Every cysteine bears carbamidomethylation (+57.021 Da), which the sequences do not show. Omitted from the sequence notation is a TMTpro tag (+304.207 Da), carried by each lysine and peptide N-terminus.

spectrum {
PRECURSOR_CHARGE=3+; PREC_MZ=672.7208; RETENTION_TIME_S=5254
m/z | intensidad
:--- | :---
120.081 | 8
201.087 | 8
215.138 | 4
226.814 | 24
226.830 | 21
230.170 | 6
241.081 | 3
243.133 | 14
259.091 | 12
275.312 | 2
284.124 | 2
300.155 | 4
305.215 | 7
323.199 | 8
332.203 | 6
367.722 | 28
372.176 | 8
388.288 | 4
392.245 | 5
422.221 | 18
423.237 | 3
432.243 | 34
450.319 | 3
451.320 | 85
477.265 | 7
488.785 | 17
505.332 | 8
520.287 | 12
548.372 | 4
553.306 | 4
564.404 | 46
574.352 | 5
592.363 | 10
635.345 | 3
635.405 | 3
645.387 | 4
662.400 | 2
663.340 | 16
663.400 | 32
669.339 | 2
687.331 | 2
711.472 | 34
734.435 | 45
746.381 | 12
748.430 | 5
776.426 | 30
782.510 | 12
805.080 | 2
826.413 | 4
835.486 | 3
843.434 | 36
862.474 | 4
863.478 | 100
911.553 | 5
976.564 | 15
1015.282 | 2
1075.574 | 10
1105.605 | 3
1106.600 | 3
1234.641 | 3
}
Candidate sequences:
1. SLSAAELEEAFLK - 0.99
Monoisotopic mass: 2015.1436 Da | Precursor mass error: -1.5 ppm | Matched intensity: 59% | Source protein: Putative RNA methylase (Bd0927, Q6MPD0) | Position in protein: 301-313 | Species: Bdellovibrio bacteriovorus | Measured neutral mass: 2015.141 Da | Order taken from the database: none
Peak labels: 120.081 [immonium F], 201.087 [internal-AE], 215.138 [internal-EL-CO], 241.081 [internal-EE-H2O], 243.133 [internal-EL], 259.091 [internal-EE], 305.215 [cleaved tag], 372.176 [internal-ELE], 392.245 [b(1)], 451.320 [y(1)], 505.332 [b(2)], 564.404 [y(2)], 574.352 [b(3)-H2O], 592.363 [b(3)], 635.405 [a(4)], 645.387 [b(4)-H2O], 663.400 [b(4)], 711.472 [y(3)], 734.435 [b(5)], 782.510 [y(4)], 835.486 [a(6)], 863.478 [b(6)], 911.553 [y(5)], 976.564 [b(7)], 1105.605 [b(8)], 1106.600 [b(8) iso1], 1234.641 [b(9)]
Probably co-isolated: GDWLLADVPPEPFTR/3 at m/z 673.03, with 423.237 [y(3)], 477.265 [b(2)], 520.287 [y(4)], 663.340 [b(3)], 746.381 [y(6)], 776.426 [b(4)], 843.434 [y(7)], 1075.574 [b(7)]

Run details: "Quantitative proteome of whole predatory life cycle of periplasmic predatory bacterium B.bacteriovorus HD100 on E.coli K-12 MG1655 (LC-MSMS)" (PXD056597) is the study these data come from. The biological source of the sample is Bdellovibrio bacteriovorus HD100. Sample conditions: strain: HD100 and K-12 MG1655; material: cell pellet; genotype: wild type; medium: Ca/HEPES buffer. Digestion: trypsin. Run on Orbitrap Fusion Lumos.